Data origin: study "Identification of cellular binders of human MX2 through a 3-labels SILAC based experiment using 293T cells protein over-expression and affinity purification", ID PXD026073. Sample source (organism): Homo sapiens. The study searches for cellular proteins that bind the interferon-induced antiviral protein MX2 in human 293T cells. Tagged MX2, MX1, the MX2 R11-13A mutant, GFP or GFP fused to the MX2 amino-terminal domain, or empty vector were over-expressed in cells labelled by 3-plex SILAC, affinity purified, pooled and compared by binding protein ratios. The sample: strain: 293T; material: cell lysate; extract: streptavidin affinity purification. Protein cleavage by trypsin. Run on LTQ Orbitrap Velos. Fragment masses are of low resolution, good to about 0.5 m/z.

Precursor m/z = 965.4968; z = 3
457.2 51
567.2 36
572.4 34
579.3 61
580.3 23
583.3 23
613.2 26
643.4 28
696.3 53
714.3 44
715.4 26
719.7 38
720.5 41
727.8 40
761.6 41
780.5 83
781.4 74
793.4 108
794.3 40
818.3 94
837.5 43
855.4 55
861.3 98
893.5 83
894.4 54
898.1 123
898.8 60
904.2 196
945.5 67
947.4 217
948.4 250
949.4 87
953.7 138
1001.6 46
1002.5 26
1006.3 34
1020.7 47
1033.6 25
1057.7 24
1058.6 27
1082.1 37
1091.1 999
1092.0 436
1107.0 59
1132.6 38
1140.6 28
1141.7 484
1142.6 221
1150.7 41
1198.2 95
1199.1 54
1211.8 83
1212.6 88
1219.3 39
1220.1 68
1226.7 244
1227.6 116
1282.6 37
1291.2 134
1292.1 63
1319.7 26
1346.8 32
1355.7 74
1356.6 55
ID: ALEEGLTPQEIC(cam)DK(+4)YHIIHADIYR(+6) (confidence 99%)
Modifications: carbamidomethylation on C12, a SILAC label on K14 and a heavy SILAC label on R24
Elemental formula: C122[13C]6H194[2H]4N34O40S
Calculated monoisotopic mass: 2893.4678 Da
Error: +0.3 ppm
Explained intensity: 48%
Bonds covered: 10 of 23
Source protein: Methionine--tRNA ligase, cytoplasmic (MARS1, P56192)
Taxon: Homo sapiens
Order taken from the database: A1-L2, P8-I17, A20-D21, I22-R24
Fragment assignments:
457.2 51 y3
567.2 36 ?
572.4 34 ?
579.3 61 ?
580.3 23 ?
583.3 23 ?
613.2 26 b6
643.4 28 y5
696.3 53 ?
714.3 44 b7
715.4 26 b7+i
719.7 38 ?
720.5 41 ?
727.8 40 ?
761.6 41 ?
780.5 83 y6
781.4 74 ?
793.4 108 b8-H2O or y19-H2O^3
794.3 40 ?
818.3 94 y20^3
837.5 43 ?
855.4 55 ?
861.3 98 y21^3
893.5 83 y7
894.4 54 y7+i
898.1 123 ?
898.8 60 ?
904.2 196 y22^3
945.5 67 ?
947.4 217 ?
948.4 250 ?
949.4 87 ?
953.7 138 ?
1001.6 46 b17^2
1002.5 26 ?
1006.3 34 ?
1020.7 47 ?
1033.6 25 ?
1057.7 24 ?
1058.6 27 ?
1082.1 37 ?
1091.1 999 y17^2
1092.0 436 ?
1107.0 59 ?
1132.6 38 ?
1140.6 28 ?
1141.7 484 y18^2
1142.6 221 ?
1150.7 41 ?
1198.2 95 y19^2
1199.1 54 ?
1211.8 83 ?
1212.6 88 ?
1219.3 39 ?
1220.1 68 ?
1226.7 244 y20^2
1227.6 116 ?
1282.6 37 ?
1291.2 134 y21^2
1292.1 63 ?
1319.7 26 ?
1346.8 32 ?
1355.7 74 y22^2
1356.6 55 ?